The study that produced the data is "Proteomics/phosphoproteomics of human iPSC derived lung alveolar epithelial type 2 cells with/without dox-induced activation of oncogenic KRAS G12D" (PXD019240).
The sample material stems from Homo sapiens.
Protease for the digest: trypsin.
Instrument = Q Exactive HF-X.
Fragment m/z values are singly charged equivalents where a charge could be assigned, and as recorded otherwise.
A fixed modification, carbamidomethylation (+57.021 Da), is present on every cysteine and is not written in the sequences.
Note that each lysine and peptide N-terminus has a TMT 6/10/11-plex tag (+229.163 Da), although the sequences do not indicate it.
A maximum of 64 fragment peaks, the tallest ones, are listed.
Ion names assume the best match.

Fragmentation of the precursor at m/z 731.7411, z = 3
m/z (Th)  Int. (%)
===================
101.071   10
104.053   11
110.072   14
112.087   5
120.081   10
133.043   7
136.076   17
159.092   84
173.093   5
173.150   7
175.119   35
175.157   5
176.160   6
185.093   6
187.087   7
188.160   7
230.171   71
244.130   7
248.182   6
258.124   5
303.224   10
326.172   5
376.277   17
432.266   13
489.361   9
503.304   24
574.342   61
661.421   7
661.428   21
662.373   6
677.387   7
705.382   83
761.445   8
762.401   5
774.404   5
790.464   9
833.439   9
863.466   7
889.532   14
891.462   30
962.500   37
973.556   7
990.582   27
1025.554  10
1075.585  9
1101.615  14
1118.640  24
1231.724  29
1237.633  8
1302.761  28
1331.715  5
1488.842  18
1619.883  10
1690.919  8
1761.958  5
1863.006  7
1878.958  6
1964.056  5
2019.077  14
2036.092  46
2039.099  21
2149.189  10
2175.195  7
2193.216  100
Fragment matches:
| m/z | ion |
|---|---|
| 2193.22 | precursor |
| 159.09 | imm W |
| 705.38 | b5 |
| 230.17 | cleaved tag |
| 574.34 | b4 |
| 962.50 | b7 |
| 175.12 | y1 |
| 891.46 | b6 |
| 1231.72 | y8 |
| 1302.76 | y9 |
| 990.58 | y6 |
| 1118.64 | y7 |
| 503.30 | b3 |
| 1488.84 | y10 |
| 1101.62 | y7-NH3 |
| 889.53 | y5 |
| 432.27 | b2 |
| 104.05 | imm M |
| 1619.88 | y11 |
| 101.07 | imm Q |
| 303.22 | a1 |
| 1075.59 | b8 |
| 790.46 | y4 |
| 1690.92 | y12 |
| 677.39 | a5 |
| 1863.01 | y14 |
| 244.13 | internal TAA |
| 863.47 | a6 |
| 661.42 | y3 |
| 973.56 | y6-NH3 |
| 112.09 | imm R-NH3 |
| 1761.96 | y13 |
| 173.09 | internal TA |
| 258.12 | internal WA |
Candidate sequences:
1) TTAAMWALQTVEKER: 99%
Modifications: only the fixed ones | Formula: C91[13C]8H163N23[15N]2O28S | Theoretical neutral mass: 2192.2029 Da | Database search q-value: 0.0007 | Organism: Homo sapiens